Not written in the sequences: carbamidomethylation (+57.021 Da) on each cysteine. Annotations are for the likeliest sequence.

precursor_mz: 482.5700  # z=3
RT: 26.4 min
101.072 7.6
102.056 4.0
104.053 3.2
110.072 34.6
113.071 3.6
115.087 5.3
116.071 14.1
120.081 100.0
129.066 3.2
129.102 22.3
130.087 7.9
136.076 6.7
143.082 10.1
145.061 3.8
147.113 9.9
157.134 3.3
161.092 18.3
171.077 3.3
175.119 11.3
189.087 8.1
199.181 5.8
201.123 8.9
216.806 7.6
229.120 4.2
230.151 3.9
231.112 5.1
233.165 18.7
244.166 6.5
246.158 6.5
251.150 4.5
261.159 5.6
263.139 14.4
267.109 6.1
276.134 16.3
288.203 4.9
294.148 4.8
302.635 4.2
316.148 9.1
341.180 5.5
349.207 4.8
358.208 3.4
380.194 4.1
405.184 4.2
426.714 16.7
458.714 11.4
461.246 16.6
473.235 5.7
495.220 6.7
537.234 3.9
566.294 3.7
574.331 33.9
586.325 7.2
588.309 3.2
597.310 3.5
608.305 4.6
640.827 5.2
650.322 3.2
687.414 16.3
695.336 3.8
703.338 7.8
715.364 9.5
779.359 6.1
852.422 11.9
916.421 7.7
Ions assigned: y1+ +K = 147.113, y2+ +M(ox) = 294.148, y4+ +DQ = 537.234, y5+ +I = 650.322, y6+ +E = 779.359, y7+ +H = 916.421, y7++ = 458.714, b2+ +TS = 189.087, y1-H2O+ = 129.102, y1-NH3+ = 130.087, y2-CH4SO+ = 230.151, y3-CH4SO+ = 358.208, y3-NH3+ = 405.184, y4-CH4SO+ = 473.235, y6-CH4SO+ = 715.364, y7-CH4SO+ = 852.422, y7-CH4SO++ = 426.714, b2-H2O+ = 171.077, a2+ = 161.092, internal SDL = 316.148, internal IHE = 380.194, internal HEID = 495.220, imm Q = 101.072, imm E = 102.056, imm M = 104.053, imm H = 110.072
Candidate: TSDLIHEIDQM(ox)K
Confidence: 99%
Competing matches: none
Formula: C60H100N16O23S
Matched intensity: 37%
Backbone bonds with an ion: 7 of 11
Observed mass: 1444.688 Da

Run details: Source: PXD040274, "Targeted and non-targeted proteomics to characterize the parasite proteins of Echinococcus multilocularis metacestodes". This one is from Echinococcus multilocularis. Conditions of this sample: material: metacestode vesicle tissue; method: nanoLC C18, Q Exactive, data-dependent label-free. Protease: trypsin. Method used for fragmentation: HCD.